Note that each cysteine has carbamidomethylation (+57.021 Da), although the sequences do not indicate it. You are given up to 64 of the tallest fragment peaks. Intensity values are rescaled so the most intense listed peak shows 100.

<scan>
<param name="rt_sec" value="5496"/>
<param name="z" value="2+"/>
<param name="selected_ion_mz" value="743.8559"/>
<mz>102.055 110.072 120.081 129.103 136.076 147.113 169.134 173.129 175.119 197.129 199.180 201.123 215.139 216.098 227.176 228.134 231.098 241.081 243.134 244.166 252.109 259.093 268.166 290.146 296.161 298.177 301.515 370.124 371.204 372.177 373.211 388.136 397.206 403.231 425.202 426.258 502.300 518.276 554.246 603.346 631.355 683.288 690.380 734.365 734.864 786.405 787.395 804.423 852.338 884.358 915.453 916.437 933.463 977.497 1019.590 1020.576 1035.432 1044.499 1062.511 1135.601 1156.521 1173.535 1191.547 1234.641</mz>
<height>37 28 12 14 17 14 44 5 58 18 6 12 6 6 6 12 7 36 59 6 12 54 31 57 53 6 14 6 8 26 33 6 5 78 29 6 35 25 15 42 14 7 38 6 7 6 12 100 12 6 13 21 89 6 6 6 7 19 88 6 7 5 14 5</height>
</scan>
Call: [-17.0265]-QALEEENSTVIDR 0.99
PTMs: cyclisation to pyroglutamate on the N-terminus; Formula: C61H99N17O26; Calculated mass: 1485.6947 Da; Mass error: +1.7 ppm; Intensity explained: 74%; Protein: Lysine methyltransferase 2E (inactive) (KMT2E, A0A8V0XZB7); Protein's organism: Gallus gallus; Precursor neutral mass: 1485.697 Da; Residues the ladder does not order: Q1-L3
Annotation: imm(E) = 102.055, internal TV-CO = 173.129, y1 = 175.119, internal TV = 201.123, internal LE-CO = 215.139, internal EE-CO = 231.098, internal EE-H2O = 241.081, internal LE = 243.134, internal EE = 259.093, a3 = 268.166, y2 = 290.146, b3 = 296.161, internal EEE-H2O = 370.124, internal LEE = 372.177, internal EEE = 388.136, a4 = 397.206, y3 = 403.231, b4 = 425.202, y4 = 502.300, b5 = 554.246, y5 = 603.346, b6 = 683.288, y6 = 690.380, y7-H2O = 786.405, y7-NH3 = 787.395, y7 = 804.423, b8 = 884.358, y8-H2O = 915.453, y8-NH3 = 916.437, y8 = 933.463, y9-H2O = 1044.499, y9 = 1062.511, y10-H2O = 1173.535, y10 = 1191.547

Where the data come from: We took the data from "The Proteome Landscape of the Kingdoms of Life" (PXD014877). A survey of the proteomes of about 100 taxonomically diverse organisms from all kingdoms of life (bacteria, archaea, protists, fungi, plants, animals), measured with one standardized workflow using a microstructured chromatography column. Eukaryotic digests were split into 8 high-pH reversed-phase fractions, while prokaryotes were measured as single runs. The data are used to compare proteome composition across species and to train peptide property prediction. The sample: organism: Gallus gallus; fraction: high-pH fraction 7. enzyme=trypsin. Measured on Q Exactive (HCD).